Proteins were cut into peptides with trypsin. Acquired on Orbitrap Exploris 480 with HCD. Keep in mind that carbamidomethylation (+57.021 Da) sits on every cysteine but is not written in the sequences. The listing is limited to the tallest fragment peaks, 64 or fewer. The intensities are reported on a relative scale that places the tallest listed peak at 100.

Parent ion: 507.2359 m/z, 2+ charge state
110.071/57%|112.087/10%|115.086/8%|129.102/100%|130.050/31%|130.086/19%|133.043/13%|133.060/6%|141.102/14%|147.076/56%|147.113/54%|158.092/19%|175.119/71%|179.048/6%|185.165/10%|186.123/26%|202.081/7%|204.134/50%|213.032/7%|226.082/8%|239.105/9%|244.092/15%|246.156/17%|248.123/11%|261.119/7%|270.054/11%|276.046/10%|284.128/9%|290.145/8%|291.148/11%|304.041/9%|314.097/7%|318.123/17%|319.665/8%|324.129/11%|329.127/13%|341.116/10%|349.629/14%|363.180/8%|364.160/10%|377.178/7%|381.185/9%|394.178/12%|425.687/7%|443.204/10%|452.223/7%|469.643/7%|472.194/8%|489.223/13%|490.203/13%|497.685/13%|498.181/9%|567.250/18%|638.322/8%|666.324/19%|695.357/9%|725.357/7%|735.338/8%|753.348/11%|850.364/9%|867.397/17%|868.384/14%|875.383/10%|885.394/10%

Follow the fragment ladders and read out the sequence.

The uncharged mass of the precursor at m/z 507.2359 (2+) is 1012.457 Da.

From a start of one proton (1.007), the b ions read from the N-terminal end:
b? 381.185: +380.178 = a gap, not read here
b? 452.223: +71.038 = A
b? 567.250: +115.027 = D
b? 666.324: +99.074 = V
b? 753.348: +87.024 = S
b? 867.397: +114.049 = N
Step from the final b ion to the whole peptide (MH+ - H2O): 128.06 = Q

These steps get as far as [380.178 Da]ADVSNQ, leaving the gaps open.

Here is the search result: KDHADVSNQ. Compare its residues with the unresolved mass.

KDH accounts for the 380.178 gap (calc. 380.181).
Its calculated mass is 1012.457 Da, and the precursor gives 1012.457.

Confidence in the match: 99%
Peak assignments:
110.07  imm(H)
130.05  y1-NH3
147.08  y1
244.09  y2-NH3
261.12  y2
284.13  b5^2+
324.13  int(DHA)
363.18  b3-H2O
364.16  b3-NH3
377.18  b7^2+
381.19  b3
425.69  b8-NH3^2+
452.22  b4
567.25  b5
638.32  a6
666.32  b6
725.36  a7
735.34  b7-H2O
753.35  b7
850.36  b8-NH3
867.40  b8